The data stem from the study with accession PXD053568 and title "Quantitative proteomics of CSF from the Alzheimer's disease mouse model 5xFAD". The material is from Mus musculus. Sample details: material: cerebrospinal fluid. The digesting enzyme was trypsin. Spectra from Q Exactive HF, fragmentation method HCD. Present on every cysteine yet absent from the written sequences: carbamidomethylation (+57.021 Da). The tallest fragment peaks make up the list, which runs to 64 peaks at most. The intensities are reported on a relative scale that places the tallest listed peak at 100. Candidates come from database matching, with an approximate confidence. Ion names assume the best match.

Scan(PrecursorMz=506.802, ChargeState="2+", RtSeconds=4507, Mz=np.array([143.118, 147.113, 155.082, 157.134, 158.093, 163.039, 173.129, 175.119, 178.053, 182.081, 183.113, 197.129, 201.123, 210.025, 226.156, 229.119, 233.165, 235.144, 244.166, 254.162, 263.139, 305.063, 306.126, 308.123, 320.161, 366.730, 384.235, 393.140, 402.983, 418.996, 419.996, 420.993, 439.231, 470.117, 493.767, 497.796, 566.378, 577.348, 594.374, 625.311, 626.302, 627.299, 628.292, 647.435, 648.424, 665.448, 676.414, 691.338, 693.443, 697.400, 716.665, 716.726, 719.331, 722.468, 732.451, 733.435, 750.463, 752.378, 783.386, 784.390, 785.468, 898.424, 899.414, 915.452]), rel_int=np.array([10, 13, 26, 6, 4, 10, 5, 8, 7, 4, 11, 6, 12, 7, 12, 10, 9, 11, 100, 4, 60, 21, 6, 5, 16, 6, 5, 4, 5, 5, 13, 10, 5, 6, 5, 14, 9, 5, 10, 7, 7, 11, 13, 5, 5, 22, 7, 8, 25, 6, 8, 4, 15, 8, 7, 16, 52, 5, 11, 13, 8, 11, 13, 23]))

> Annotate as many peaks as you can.
  263.139 y2 +PF
  320.161 y3 +G
  785.468 y7
  384.235 b3 +QVR
  594.374 b5 +PI
  693.443 b6 +V
  750.463 b7 +G
  577.348 b5-17
  676.414 b6-17
  732.451 b7-18
  733.435 b7-17
  366.730 b7-18^2+
  566.378 a5
  665.448 a6
  722.468 a7
  497.796 precursor-18^2+

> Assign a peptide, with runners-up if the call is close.
1. QVRPIVGPF (near certain, 99%)

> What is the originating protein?
Fibulin-1 (Fbln1, Q08879), residues 664 to 672.

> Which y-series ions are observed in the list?
y2, y3 and y7.

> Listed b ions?
b3, b5, b6 and b7.

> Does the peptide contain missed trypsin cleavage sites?
None.